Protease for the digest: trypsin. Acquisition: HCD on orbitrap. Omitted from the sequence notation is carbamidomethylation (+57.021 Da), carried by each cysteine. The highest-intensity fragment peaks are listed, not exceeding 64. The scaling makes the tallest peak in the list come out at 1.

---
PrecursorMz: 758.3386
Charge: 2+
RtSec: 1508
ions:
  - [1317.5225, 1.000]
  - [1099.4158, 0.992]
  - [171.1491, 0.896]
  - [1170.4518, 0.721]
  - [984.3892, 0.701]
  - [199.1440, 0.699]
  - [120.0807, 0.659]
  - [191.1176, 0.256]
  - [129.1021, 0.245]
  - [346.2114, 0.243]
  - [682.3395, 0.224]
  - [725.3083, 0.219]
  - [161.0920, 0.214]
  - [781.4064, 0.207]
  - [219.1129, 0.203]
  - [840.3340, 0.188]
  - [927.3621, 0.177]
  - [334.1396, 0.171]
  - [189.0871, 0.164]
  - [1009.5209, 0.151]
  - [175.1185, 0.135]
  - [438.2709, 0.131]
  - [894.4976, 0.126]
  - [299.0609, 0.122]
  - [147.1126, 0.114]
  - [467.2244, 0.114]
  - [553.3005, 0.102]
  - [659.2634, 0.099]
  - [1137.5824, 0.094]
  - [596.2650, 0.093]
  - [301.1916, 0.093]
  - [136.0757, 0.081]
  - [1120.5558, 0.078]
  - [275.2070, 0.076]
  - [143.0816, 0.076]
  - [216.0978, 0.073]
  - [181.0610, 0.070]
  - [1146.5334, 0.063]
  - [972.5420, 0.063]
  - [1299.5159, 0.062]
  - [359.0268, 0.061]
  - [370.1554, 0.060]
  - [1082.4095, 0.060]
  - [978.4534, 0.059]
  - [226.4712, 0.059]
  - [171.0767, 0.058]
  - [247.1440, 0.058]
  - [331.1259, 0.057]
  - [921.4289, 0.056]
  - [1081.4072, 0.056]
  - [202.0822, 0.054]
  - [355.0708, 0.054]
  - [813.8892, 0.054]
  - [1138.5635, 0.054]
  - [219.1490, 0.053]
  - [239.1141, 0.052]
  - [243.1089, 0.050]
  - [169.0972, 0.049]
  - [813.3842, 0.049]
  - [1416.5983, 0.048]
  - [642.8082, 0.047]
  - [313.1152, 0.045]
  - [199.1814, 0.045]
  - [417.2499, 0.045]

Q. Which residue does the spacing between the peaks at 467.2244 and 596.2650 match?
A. The interval measures 129.0406 and matches glutamate (E), residue mass 129.0426.

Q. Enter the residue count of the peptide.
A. 13 residues long.

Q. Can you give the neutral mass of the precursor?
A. Neutral mass = 2 × (m/z − 1.00728) = 1514.663 Da.

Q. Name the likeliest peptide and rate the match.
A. VVFADGSDEEYER [highly likely, 90%]

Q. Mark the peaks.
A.
120.08 imm(F)
136.08 imm(Y)
171.15 a2
175.12 y1
191.12 internal-FA-CO
199.14 b2
219.11 internal-FA
219.15 internal-VF-CO
247.14 internal-VF
331.13 internal-ADGS
334.14 internal-FAD
346.21 b3
417.25 b4
467.22 y3
596.27 y4
659.26 y11²⁺
725.31 y5
840.33 y6
927.36 y7
984.39 y8
1081.41 y9-H2O
1082.41 y9-H2O+i
1099.42 y9
1170.45 y10
1299.52 y11-H2O
1317.52 y11
1416.60 y12
Likely interfering peptide: TSQNSELNNM[Oxidation]QDLVEDYKK [z=3] - y1 147.11, b2 189.09, y2 275.21, y3 438.27, y4 553.30, y5 682.34, y6 781.41, y8 1009.52, y9 1137.58